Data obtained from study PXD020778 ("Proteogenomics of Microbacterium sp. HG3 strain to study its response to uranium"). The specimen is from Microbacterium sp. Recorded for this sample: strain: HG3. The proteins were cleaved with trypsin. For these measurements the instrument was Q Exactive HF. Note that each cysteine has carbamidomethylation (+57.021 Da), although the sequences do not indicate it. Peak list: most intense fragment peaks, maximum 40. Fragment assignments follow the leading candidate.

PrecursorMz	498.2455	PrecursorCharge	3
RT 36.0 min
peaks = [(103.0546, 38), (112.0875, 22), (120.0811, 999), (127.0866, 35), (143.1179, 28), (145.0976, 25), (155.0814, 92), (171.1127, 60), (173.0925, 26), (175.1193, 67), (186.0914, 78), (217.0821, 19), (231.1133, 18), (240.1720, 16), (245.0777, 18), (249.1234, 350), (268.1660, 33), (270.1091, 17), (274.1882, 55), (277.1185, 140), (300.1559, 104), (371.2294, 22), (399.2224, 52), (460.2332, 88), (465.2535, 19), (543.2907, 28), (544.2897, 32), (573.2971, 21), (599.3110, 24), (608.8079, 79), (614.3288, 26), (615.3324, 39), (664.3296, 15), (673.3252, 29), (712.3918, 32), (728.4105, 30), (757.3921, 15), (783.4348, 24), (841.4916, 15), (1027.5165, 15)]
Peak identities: 112.0875 R-NH3 immonium, 120.0811 F immonium, 145.0976 internal-AT-CO, 155.0814 internal-AT-H2O, 173.0925 internal-AT, 175.1193 y1, 217.0821 internal-TD, 245.0777 internal-DE, 249.1234 a2, 277.1185 b2, 300.1559 y5-NH3^2+, 460.2332 y4, 465.2535 y8^2+, 573.2971 y10^2+, 599.3110 y5-NH3, 608.8079 y11^2+, 664.3296 y12-H2O^2+, 673.3252 y12^2+, 712.3918 y6-NH3, 783.4348 y7-NH3
Sequences that fit: {"FEATDEALRPMGR": "99%"}
Modifications: none
Monoisotopic mass: 1491.7140 Da
Matched intensity: 77%
Bond coverage: 6 of 12
Protein: DNA gyrase subunit A (gyrA, A0ACD4B600)
Residues: 684-696
Measured neutral mass: 1491.715 Da
Residues the ladder does not order: T4-D5, E6-R9, P10-G12